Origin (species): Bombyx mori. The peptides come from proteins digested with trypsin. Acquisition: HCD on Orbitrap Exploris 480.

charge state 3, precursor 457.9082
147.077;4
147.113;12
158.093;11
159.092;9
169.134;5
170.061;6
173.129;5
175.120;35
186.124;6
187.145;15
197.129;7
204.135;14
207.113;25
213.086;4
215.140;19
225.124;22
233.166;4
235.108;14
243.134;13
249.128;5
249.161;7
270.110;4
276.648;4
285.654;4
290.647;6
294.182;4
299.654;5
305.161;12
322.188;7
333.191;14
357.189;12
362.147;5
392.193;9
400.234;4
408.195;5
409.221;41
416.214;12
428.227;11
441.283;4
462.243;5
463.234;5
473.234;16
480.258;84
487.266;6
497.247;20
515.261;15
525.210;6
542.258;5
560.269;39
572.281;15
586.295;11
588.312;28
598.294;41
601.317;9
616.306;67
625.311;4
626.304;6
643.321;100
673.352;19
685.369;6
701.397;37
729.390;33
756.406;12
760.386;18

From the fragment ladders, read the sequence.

The precursor at m/z 457.9082, charge 3+, has a neutral mass of 1370.703 Da.

y-ion series, C-terminus onward, starting at 19.018 (water plus a proton):
y1 175.120: +156.102 = R
y2 322.188: +147.068 = F
y3 409.221: +87.033 = S
y4 480.258: +71.037 = A
y5 643.321: +163.063 = Y
y6 756.406: +113.085 = L/I
Remainder from the last y ion to MH+: 615.30 = a gap (residues unknown)

Start at 1.007 (a proton) and follow the b series from the N-terminus:
b? 357.189: +356.182 = a gap (residues unknown)
b? 428.227: +71.038 = A
b? 515.261: +87.034 = S
b? 616.306: +101.045 = T
b? 729.390: +113.084 = L/I

Together the steps give (356.182 Da)ASTLYASFR, with each open stretch written as its mass. Each L may be isoleucine.

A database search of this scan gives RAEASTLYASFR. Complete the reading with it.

Gap 356.182 -> RAE (356.181)
Whole peptide: calculated 1370.694 Da, measured 1370.703.

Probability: 99%
Peaks accounted for:
158.09  y1-NH3
175.12  y1
187.15  int(TL-CO)
197.13  int(TL-H2O)
207.11  int(YA-CO)
215.14  int(TL)
235.11  int(YA)
249.13  b5-H2O²⁺
299.65  b6-H2O²⁺
305.16  y2-NH3
322.19  y2
357.19  b3
392.19  y3-NH3
400.23  a4
409.22  y3
428.23  b4
462.24  y4-H2O
463.23  y4-NH3
480.26  y4
487.27  a5
497.25  b5-H2O
515.26  b5
588.31  a6
598.29  b6-H2O
616.31  b6
625.31  y5-H2O
643.32  y5
701.40  a7
729.39  b7
756.41  y6